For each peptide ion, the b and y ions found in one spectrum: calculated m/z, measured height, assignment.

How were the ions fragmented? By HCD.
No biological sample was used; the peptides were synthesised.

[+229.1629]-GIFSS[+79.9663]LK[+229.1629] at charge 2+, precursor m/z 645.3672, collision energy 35
  mz:287.192 y:470 annotation:b1
  mz:376.276 y:1000 annotation:y1
  mz:400.276 y:750 annotation:b2
  mz:489.360 y:860 annotation:y2
  mz:547.344 y:530 annotation:b3
  mz:634.376 y:240 annotation:b4

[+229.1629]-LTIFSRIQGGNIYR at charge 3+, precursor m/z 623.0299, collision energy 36
  mz:175.119 y:702 annotation:y1
  mz:338.182 y:85 annotation:y2
  mz:343.254 y:213 annotation:b1
  mz:444.302 y:192 annotation:b2
  mz:451.266 y:43 annotation:y3
  mz:474.297 y:149 annotation:b6²⁺
  mz:538.802 y:21 annotation:y9²⁺
  mz:557.386 y:340 annotation:b3
  mz:565.309 y:43 annotation:y4
  mz:582.318 y:43 annotation:y10²⁺
  mz:594.869 y:64 annotation:b8²⁺
  mz:651.890 y:85 annotation:b10²⁺
  mz:655.852 y:64 annotation:y11²⁺
  mz:679.352 y:362 annotation:y6
  mz:704.454 y:192 annotation:b4
  mz:708.912 y:1000 annotation:b11²⁺
  mz:712.394 y:85 annotation:y12²⁺
  mz:762.918 y:404 annotation:y13²⁺
  mz:765.454 y:404 annotation:b12²⁺
  mz:791.486 y:64 annotation:b5
  mz:807.411 y:340 annotation:y7
  mz:846.985 y:319 annotation:b13²⁺
  mz:920.495 y:298 annotation:y8
  mz:1416.816 y:21 annotation:b11

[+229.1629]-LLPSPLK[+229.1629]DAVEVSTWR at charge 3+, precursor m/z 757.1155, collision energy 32
  mz:175.119 y:160 annotation:y1
  mz:343.254 y:370 annotation:b1
  mz:361.198 y:20 annotation:y2
  mz:456.338 y:550 annotation:b2
  mz:462.246 y:10 annotation:y3
  mz:549.278 y:40 annotation:y4
  mz:604.413 y:110 annotation:b7²⁺
  mz:640.423 y:70 annotation:b4
  mz:648.346 y:110 annotation:y5
  mz:661.926 y:430 annotation:b8²⁺
  mz:697.445 y:100 annotation:b9²⁺
  mz:710.393 y:40 annotation:y10²⁺
  mz:746.979 y:110 annotation:b10²⁺
  mz:777.389 y:60 annotation:y6
  mz:811.500 y:260 annotation:b11²⁺
  mz:815.462 y:150 annotation:y12²⁺
  mz:850.560 y:10 annotation:b6
  mz:858.978 y:60 annotation:y13²⁺
  mz:861.034 y:100 annotation:b12²⁺
  mz:876.457 y:40 annotation:y7
  mz:904.550 y:80 annotation:b13²⁺
  mz:907.504 y:1000 annotation:y14²⁺
  mz:947.495 y:220 annotation:y8
  mz:955.074 y:80 annotation:b14²⁺
  mz:964.046 y:340 annotation:y15²⁺
  mz:1048.114 y:80 annotation:b15²⁺
  mz:1062.521 y:60 annotation:y9

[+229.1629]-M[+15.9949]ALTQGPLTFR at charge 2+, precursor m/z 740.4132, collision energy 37
  mz:175.119 y:740 annotation:y1
  mz:322.187 y:160 annotation:y2
  mz:377.206 y:160 annotation:b1
  mz:423.235 y:130 annotation:y3
  mz:448.243 y:120 annotation:b2
  mz:561.327 y:110 annotation:b3
  mz:633.372 y:140 annotation:y5
  mz:662.374 y:90 annotation:b4
  mz:690.393 y:400 annotation:y6
  mz:790.433 y:100 annotation:b5
  mz:818.452 y:360 annotation:y7
  mz:847.455 y:230 annotation:b6
  mz:919.500 y:500 annotation:y8
  mz:1032.584 y:400 annotation:y9
  mz:1057.591 y:60 annotation:b8
  mz:1103.621 y:1000 annotation:y10
  mz:1158.639 y:120 annotation:b9

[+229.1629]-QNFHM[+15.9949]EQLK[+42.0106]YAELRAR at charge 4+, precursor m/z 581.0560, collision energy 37
  mz:120.081 y:250 annotation:immonium F
  mz:175.119 y:220 annotation:y1
  mz:246.156 y:40 annotation:y2
  mz:258.174 y:370 annotation:y4²⁺
  mz:358.229 y:160 annotation:b1
  mz:378.703 y:490 annotation:b4²⁺
  mz:439.746 y:100 annotation:y7²⁺
  mz:452.221 y:90 annotation:b5²⁺
  mz:472.272 y:610 annotation:b2
  mz:515.341 y:90 annotation:y4
  mz:516.742 y:50 annotation:b6²⁺
  mz:524.799 y:150 annotation:y8²⁺
  mz:581.341 y:1000 annotation:y9²⁺
  mz:619.340 y:960 annotation:b3
  mz:644.384 y:30 annotation:y5
  mz:645.370 y:360 annotation:y10²⁺
  mz:709.891 y:580 annotation:y11²⁺
  mz:722.366 y:100 annotation:b9²⁺
  mz:756.399 y:160 annotation:b4
  mz:783.409 y:130 annotation:y12²⁺
  mz:878.484 y:60 annotation:y7

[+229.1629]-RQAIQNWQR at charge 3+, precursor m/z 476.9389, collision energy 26
  mz:175.119 y:680 annotation:y1
  mz:193.639 y:110 annotation:b1²⁺
  mz:257.669 y:160 annotation:b2²⁺
  mz:293.187 y:80 annotation:b3²⁺
  mz:303.178 y:80 annotation:y2
  mz:349.729 y:140 annotation:b4²⁺
  mz:413.758 y:250 annotation:b5²⁺
  mz:470.780 y:600 annotation:b6²⁺
  mz:489.257 y:160 annotation:y3
  mz:563.820 y:440 annotation:b7²⁺
  mz:603.300 y:330 annotation:y4
  mz:627.849 y:1000 annotation:b8²⁺
  mz:731.358 y:550 annotation:y5
  mz:844.442 y:70 annotation:y6
  mz:915.480 y:90 annotation:y7

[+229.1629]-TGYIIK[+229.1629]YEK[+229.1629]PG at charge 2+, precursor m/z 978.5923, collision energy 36
  mz:173.092 y:30 annotation:y2
  mz:331.218 y:170 annotation:b1
  mz:388.239 y:160 annotation:b2
  mz:530.350 y:330 annotation:y3
  mz:551.303 y:480 annotation:b3
  mz:567.868 y:90 annotation:b6²⁺
  mz:590.361 y:70 annotation:y6²⁺
  mz:646.903 y:90 annotation:y7²⁺
  mz:649.400 y:50 annotation:b7²⁺
  mz:659.393 y:140 annotation:y4
  mz:664.387 y:440 annotation:b4
  mz:703.445 y:40 annotation:y8²⁺
  mz:713.921 y:170 annotation:b8²⁺
  mz:777.471 y:290 annotation:b5
  mz:813.487 y:100 annotation:y10²⁺
  mz:822.456 y:260 annotation:y5
  mz:892.550 y:1000 annotation:b9²⁺
  mz:1134.729 y:290 annotation:b6
  mz:1179.714 y:190 annotation:y6
  mz:1292.798 y:130 annotation:y7
  mz:1297.792 y:130 annotation:b7
  mz:1405.882 y:50 annotation:y8
  mz:1426.835 y:260 annotation:b8
  mz:1625.967 y:100 annotation:y10

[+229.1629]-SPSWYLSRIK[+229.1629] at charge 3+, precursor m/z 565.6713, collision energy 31
  mz:245.184 y:20 annotation:y2²⁺
  mz:317.202 y:440 annotation:b1
  mz:323.234 y:30 annotation:y3²⁺
  mz:366.750 y:50 annotation:y4²⁺
  mz:376.276 y:690 annotation:y1
  mz:423.292 y:30 annotation:y5²⁺
  mz:489.360 y:510 annotation:y2
  mz:501.287 y:150 annotation:b3
  mz:504.824 y:30 annotation:y6²⁺
  mz:597.863 y:30 annotation:y7²⁺
  mz:603.827 y:400 annotation:b8²⁺
  mz:641.379 y:40 annotation:y8²⁺
  mz:660.369 y:200 annotation:b9²⁺
  mz:687.366 y:450 annotation:b4
  mz:689.906 y:1000 annotation:y9²⁺
  mz:732.493 y:70 annotation:y4
  mz:845.577 y:30 annotation:y5
  mz:850.430 y:490 annotation:b5
  mz:963.514 y:130 annotation:b6
  mz:1008.640 y:30 annotation:y6
  mz:1050.546 y:40 annotation:b7
  mz:1194.720 y:20 annotation:y7

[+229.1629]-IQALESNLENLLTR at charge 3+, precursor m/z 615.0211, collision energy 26
  mz:175.119 y:110 annotation:y1
  mz:276.167 y:300 annotation:y2
  mz:343.254 y:30 annotation:b1
  mz:389.251 y:320 annotation:y3
  mz:429.756 y:80 annotation:y7²⁺
  mz:471.313 y:120 annotation:b2
  mz:502.335 y:140 annotation:y4
  mz:530.293 y:30 annotation:y9²⁺
  mz:542.350 y:810 annotation:b3
  mz:616.378 y:600 annotation:y5
  mz:655.434 y:650 annotation:b4
  mz:745.420 y:1000 annotation:y6
  mz:784.477 y:600 annotation:b5
  mz:858.504 y:340 annotation:y7
  mz:871.509 y:180 annotation:b6
  mz:972.547 y:190 annotation:y8
  mz:985.552 y:470 annotation:b7
  mz:1059.579 y:220 annotation:y9
  mz:1098.636 y:30 annotation:b8
  mz:1188.622 y:100 annotation:y10

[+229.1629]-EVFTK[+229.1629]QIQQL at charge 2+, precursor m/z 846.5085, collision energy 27
  mz:260.160 y:50 annotation:y2
  mz:359.213 y:190 annotation:b1
  mz:388.219 y:80 annotation:y3
  mz:458.281 y:180 annotation:b2
  mz:532.331 y:60 annotation:b5²⁺
  mz:596.361 y:210 annotation:b6²⁺
  mz:605.350 y:110 annotation:b3
  mz:629.362 y:20 annotation:y5
  mz:652.903 y:480 annotation:b7²⁺
  mz:706.397 y:60 annotation:b4
  mz:716.932 y:930 annotation:b8²⁺
  mz:780.961 y:1000 annotation:b9²⁺
  mz:986.620 y:60 annotation:y6
  mz:1063.655 y:60 annotation:b5
  mz:1087.667 y:70 annotation:y7
  mz:1191.714 y:60 annotation:b6
  mz:1234.736 y:120 annotation:y8
  mz:1304.798 y:130 annotation:b7
  mz:1333.804 y:100 annotation:y9
  mz:1432.856 y:50 annotation:b8